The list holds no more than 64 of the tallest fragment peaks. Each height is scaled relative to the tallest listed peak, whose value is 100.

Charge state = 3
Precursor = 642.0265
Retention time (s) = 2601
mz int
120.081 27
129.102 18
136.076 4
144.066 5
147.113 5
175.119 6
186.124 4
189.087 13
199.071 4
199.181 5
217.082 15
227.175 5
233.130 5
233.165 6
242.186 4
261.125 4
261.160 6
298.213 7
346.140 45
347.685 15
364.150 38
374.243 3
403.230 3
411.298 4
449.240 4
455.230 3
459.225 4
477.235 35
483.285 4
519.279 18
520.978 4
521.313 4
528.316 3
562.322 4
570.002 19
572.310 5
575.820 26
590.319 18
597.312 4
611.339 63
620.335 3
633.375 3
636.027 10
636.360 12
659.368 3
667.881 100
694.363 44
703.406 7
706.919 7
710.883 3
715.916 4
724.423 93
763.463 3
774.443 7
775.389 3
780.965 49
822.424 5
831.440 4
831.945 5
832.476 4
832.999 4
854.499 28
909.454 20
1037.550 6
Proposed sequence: DTFLLLAIKSQPGHVER
ID confidence: 99%
Not ruled out: nothing close
Modified residues: none
Precursor mass error: -0.1 ppm
Explained intensity: 90%
Precursor neutral mass: 1923.058 Da
Residues whose order the peaks leave open: D1-T2, G13-H14, V15-E16
Fragment matches:
  120.081 imm(F)
  175.119 y1+
  189.087 a2+
  199.071 b2-H2O+
  199.181 internal LL-CO
  217.082 b2+
  227.175 internal LL
  233.165 internal FL-CO
  242.186 internal IK
  261.160 internal FL
  298.213 internal LLA
  346.140 b3-H2O+
  347.685 y6++
  364.150 b3+
  374.243 internal FLL
  403.230 y3+
  411.298 internal LLLA
  449.240 a4+
  455.230 y8++
  459.225 b4-H2O+
  477.235 b4+
  519.279 y9++
  520.978 y14+++
  521.313 y14+++ isotope
  562.322 a5+
  570.002 y15+++
  572.310 b5-H2O+
  575.820 y10++
  590.319 b5+
  597.312 y5+
  611.339 y11++
  636.027 precursor-H2O+++
  636.360 precursor-H2O+++ isotope
  659.368 y12-NH3++
  667.881 y12++
  694.363 y6+
  703.406 b6+
  715.916 y13-NH3++
  724.423 y13++
  774.443 b7+
  780.965 y14++
  822.424 y7+
  854.499 y15++
  909.454 y8+
  1037.550 y9+

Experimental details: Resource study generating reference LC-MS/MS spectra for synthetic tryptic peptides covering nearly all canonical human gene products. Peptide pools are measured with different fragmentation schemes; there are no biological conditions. Sample conditions: run type: standard. Dissociation method: HCD. Source: synthetic peptides.